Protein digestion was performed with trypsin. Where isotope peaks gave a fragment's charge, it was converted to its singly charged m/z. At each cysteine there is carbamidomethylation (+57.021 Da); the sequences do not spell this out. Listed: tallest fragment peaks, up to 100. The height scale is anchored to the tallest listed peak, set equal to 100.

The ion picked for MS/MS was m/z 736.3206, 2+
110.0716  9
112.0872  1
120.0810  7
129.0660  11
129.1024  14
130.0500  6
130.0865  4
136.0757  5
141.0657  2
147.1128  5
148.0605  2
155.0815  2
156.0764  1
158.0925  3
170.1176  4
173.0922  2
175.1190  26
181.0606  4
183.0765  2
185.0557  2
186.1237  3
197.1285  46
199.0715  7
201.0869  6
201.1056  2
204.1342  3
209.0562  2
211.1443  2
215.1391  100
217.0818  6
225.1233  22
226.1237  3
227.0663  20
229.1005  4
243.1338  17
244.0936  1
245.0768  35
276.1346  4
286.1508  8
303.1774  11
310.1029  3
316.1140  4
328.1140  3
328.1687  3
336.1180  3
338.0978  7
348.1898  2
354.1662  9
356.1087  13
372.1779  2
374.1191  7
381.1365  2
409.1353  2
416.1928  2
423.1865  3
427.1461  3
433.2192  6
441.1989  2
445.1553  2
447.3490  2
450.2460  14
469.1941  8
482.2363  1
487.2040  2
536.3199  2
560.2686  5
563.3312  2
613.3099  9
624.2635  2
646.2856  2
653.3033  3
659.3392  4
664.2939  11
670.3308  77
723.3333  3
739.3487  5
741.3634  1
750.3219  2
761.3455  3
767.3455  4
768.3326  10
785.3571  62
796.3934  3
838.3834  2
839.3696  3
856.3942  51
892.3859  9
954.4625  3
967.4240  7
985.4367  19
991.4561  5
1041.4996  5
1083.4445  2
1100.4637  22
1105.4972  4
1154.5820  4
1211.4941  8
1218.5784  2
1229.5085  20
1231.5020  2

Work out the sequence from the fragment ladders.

Precursor record: m/z 736.3206 | charge 2+ | neutral mass 1470.627 Da.

Starting from water plus a proton (19.018), the y series reads from the C-terminus:
y1 175.1190: +156.1012 = R
y2 303.1774: +128.0584 = Q
y3 450.2460: +147.0686 = F
y4 613.3099: +163.0639 = Y
y5 670.3308: +57.0209 = G
y6 785.3571: +115.0263 = a mass that would fit D
y7 856.3942: +71.0371 = A
y8 985.4367: +129.0425 = E
y9 1100.4637: +115.0270 = D
y10 1229.5085: +129.0448 = E
MH+ minus the last y ion: 242.13 = perhaps E + L/I, or K + N (order unknown)

b series, reading in from the N-terminus, initial value a proton (1.007):
b2 243.1338: +242.1265 = perhaps E + L/I, or K + N (order unknown)
b3 372.1779: +129.0441 = E
b4 487.2040: +115.0261 = D

So far the sequence reads {242.1265}EDEA{115.0263}GYFQR, with masses in place of the unread parts.

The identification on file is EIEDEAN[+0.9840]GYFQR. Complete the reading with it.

242.1265 Da is EI, whose residues add up to 242.127.
115.0263 Da is N[+0.9840], whose residues add up to 115.027.
Peptide mass: 1470.626 Da (calculated).

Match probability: 0.99
Fragment assignments: a2 215.1391, y5 670.3308, y6 785.3571, y7 856.3942, int(ED) 245.0768, y1 175.1190, b2-H2O 225.1233, y9 1100.4637, int(ED-H2O) 227.0663, y10 1229.5085, y8 985.4367, b2 243.1338, y3 450.2460, int(EDE-H2O) 356.1087, y2 303.1774, y6-NH3 768.3326, y4 613.3099, b3-H2O 354.1662, b4-H2O 469.1941, y2-NH3 286.1508, y10-H2O 1211.4941, int(EDE) 374.1191, immonium F 120.0810, y8-H2O 967.4240, int(EA) 201.0869, int(ED-CO) 217.0818, y3-NH3 433.2192, immonium Y 136.0757, int(DEA) 316.1140, int(FQ) 276.1346, y5-NH3 653.3033, y7-NH3 839.3696, y1-NH3 158.0925, int(N[+0.9840]GY) 336.1180, b4 487.2040, b3 372.1779, int(EDEA) 445.1553, y9-NH3 1083.4445, int(EA-CO) 173.0922, int(EA-H2O) 183.0765, int(AN[+0.9840]G) 244.0936, immonium R-NH3 112.0872